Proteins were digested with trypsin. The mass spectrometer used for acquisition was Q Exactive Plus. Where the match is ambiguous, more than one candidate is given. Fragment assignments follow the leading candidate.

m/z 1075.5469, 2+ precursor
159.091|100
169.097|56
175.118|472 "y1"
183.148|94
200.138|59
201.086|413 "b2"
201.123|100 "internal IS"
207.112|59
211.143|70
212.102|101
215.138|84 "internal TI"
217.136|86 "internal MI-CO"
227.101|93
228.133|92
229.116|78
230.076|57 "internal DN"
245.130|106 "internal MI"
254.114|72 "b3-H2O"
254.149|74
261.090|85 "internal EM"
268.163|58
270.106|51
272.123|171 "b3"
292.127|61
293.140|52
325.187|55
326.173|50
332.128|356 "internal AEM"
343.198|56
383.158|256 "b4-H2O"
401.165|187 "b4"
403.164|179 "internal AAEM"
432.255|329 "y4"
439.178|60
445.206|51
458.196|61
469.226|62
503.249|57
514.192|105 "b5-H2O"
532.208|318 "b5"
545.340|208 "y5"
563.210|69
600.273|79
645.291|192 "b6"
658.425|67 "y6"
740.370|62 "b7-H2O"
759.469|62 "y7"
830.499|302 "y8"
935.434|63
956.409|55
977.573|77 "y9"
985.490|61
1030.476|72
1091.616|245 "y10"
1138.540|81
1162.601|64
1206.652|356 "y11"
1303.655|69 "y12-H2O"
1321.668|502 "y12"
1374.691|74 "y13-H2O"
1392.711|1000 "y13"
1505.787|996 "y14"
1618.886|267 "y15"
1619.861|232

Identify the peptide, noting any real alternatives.
* EAAEMILADDNFATIISAVR (confident)

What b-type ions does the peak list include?
b2, b3, b4, b5 and b6.